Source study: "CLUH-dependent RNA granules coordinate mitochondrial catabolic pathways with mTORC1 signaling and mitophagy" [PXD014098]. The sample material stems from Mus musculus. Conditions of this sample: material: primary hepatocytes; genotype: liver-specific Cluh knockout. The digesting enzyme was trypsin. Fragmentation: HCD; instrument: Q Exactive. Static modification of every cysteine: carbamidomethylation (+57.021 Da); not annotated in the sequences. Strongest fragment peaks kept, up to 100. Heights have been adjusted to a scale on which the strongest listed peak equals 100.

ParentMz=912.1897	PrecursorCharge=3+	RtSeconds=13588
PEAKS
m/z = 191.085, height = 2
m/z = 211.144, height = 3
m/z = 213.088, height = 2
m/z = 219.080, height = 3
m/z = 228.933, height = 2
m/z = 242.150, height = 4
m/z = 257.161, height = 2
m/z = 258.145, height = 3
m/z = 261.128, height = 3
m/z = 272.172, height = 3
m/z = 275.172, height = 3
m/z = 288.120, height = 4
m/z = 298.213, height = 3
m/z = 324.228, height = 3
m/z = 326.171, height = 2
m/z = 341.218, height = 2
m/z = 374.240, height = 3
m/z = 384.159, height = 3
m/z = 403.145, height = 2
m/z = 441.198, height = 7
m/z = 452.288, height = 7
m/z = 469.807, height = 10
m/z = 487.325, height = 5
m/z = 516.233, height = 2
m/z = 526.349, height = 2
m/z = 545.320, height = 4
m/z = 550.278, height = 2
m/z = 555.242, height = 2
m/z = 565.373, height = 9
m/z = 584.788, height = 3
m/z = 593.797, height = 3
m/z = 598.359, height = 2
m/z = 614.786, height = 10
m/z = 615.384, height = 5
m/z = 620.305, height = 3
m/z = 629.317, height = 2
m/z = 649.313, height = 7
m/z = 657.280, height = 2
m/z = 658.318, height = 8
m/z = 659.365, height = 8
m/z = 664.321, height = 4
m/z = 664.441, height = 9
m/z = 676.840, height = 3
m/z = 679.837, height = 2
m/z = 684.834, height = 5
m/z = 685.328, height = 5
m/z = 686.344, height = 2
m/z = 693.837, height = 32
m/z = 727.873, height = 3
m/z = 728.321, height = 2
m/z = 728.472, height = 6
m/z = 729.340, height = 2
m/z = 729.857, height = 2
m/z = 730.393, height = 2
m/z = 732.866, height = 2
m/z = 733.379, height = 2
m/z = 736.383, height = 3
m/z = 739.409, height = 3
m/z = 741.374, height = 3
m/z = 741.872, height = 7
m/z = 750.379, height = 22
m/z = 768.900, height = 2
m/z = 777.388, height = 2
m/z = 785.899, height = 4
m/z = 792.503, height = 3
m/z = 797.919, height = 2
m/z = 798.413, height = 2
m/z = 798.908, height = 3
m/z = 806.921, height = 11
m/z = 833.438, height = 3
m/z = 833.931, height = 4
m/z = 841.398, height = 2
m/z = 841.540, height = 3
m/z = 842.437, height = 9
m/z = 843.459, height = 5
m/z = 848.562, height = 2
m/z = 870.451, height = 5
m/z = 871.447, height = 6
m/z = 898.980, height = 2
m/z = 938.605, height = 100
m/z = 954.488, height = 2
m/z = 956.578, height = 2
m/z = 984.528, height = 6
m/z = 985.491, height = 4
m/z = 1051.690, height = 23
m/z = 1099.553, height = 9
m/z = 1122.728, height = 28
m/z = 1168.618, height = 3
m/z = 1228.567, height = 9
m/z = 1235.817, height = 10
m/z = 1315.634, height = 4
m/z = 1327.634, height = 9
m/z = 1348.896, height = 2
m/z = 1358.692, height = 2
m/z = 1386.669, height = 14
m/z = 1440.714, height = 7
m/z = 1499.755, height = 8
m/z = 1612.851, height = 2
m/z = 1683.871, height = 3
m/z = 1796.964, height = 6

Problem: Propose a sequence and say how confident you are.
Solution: FRLQNPDLDSEALLALPLLQLVQK (99%)

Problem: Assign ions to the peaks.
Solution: 275.172 = y2; 374.240 = y3; 487.325 = y4; 615.384 = y5; 728.472 = y6; 938.605 = y8; 469.807 = y8++; 1051.690 = y9; 526.349 = y9++; 1122.728 = y10; 1235.817 = y11; 1348.896 = y12; 545.320 = b4; 659.365 = b5; 871.447 = b7; 984.528 = b8; 1099.553 = b9; 550.278 = b9++; 593.797 = b10++; 1315.634 = b11; 658.318 = b11++; 1386.669 = b12; 693.837 = b12++; 1499.755 = b13; 750.379 = b13++; 806.921 = b14++; 1683.871 = b15; 842.437 = b15++; 1796.964 = b16; 898.980 = b16++; 257.161 = y2-H2O; 258.145 = y2-NH3; 598.359 = y5-NH3; 584.788 = b10-H2O++; 649.313 = b11-H2O++; 684.834 = b12-H2O++; 685.328 = b12-NH3++; 741.374 = b13-H2O++; 741.872 = b13-NH3++; 797.919 = b14-H2O++; 798.413 = b14-NH3++; 833.438 = b15-H2O++; 833.931 = b15-NH3++; 211.144 = internal LP; 213.088 = internal PD; 242.150 = internal LQ; 288.120 = internal SEA; 298.213 = internal ALL; 324.228 = internal LPL; 326.171 = internal PDL; 341.218 = internal QLV; 403.145 = internal DSEA; 441.198 = internal PDLD; 452.288 = internal PLLQ; 565.373 = internal PLLQL; 664.441 = internal PLLQLV; 798.908 = b14-NH3++ M+1

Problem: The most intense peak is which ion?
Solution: mz=938.605; ion=y8; description=the last 8 residues (PLLQLVQK), charge 1+

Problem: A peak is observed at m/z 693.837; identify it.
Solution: The signal at m/z 693.837 corresponds to b12++, namely the first 12 residues (FRLQNPDLDSEA), charge 2+.

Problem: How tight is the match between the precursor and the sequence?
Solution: The error is +1.6 ppm, given a calculated m/z of 912.1882.